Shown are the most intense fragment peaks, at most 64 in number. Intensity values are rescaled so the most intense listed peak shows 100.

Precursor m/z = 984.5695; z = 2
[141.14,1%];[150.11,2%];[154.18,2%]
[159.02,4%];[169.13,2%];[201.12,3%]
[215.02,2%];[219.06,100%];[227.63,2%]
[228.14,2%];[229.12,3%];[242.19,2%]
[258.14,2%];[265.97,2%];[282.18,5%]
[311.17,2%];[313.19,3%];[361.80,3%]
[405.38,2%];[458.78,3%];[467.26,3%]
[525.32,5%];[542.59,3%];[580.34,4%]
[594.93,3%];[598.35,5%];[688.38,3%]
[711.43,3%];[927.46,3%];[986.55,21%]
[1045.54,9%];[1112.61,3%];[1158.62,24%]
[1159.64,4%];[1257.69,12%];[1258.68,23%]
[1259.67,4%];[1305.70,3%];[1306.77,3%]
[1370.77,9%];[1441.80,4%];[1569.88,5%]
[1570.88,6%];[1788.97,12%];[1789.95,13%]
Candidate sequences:
1. ISVVQALVLTQQYHQLK (99%)
Mods: none; Theoretical neutral mass: 1967.1204 Da; Precursor mass error: +2.1 ppm; Explained intensity: 31%; Bonds covered: 9 of 16; Observed mass: 1967.124 Da; Residues whose order the peaks leave open: I1-S2, T10-Q12, H14-K17
Annotated peaks:
[141.14,1%] = none;[150.11,2%] = none;[154.18,2%] = none
[159.02,4%] = none;[169.13,2%] = none;[201.12,3%] = b2
[215.02,2%] = none;[219.06,100%] = none;[227.63,2%] = none
[228.14,2%] = none;[229.12,3%] = none;[242.19,2%] = y2-18
[258.14,2%] = none;[265.97,2%] = none;[282.18,5%] = b3-18
[311.17,2%] = none;[313.19,3%] = QAL internal;[361.80,3%] = none
[405.38,2%] = none;[458.78,3%] = none;[467.26,3%] = none
[525.32,5%] = y4;[542.59,3%] = none;[580.34,4%] = b6-18
[594.93,3%] = none;[598.35,5%] = b6;[688.38,3%] = y5
[711.43,3%] = b7;[927.46,3%] = y7-17;[986.55,21%] = none
[1045.54,9%] = y8;[1112.61,3%] = none;[1158.62,24%] = y9
[1159.64,4%] = none;[1257.69,12%] = y10;[1258.68,23%] = none
[1259.67,4%] = none;[1305.70,3%] = none;[1306.77,3%] = none
[1370.77,9%] = y11;[1441.80,4%] = y12;[1569.88,5%] = y13
[1570.88,6%] = y13 iso1;[1788.97,12%] = none;[1789.95,13%] = none

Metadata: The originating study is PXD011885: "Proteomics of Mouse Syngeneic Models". The sample analysed here came from Mus musculus. Conditions of this sample: strain: LLCsr; tumor type: lung cancer; extract: membrane-enriched fraction. The proteins were cleaved with trypsin. Precursors were fragmented using HCD; instrument: Q Exactive.